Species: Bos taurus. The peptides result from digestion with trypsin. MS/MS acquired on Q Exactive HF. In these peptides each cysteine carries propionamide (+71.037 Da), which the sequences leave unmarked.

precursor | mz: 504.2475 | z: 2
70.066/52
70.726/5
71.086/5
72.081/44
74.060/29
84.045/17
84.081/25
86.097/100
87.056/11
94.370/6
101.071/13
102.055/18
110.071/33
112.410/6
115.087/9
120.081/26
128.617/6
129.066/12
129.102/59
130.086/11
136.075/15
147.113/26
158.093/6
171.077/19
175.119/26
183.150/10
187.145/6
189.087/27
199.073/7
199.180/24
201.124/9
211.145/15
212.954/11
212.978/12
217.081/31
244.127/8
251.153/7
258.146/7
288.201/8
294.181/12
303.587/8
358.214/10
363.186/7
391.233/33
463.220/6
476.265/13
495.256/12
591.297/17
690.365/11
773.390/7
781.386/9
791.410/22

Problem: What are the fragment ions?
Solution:
147.11,y1
363.19,y3
476.27,y4
591.30,y5
690.37,y6
791.41,y7
217.08,b2
129.10,y1-H2O
130.09,y1-NH3
258.15,y2-H2O
199.07,b2-H2O
74.06,a1
189.09,a2
72.08,imm. V
84.05,imm. E-H2O
84.08,imm. K-NH3
86.10,imm. L/I
102.06,imm. E

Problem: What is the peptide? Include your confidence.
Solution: TDTVDLSEK - 99%

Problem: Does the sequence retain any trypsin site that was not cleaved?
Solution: There are none.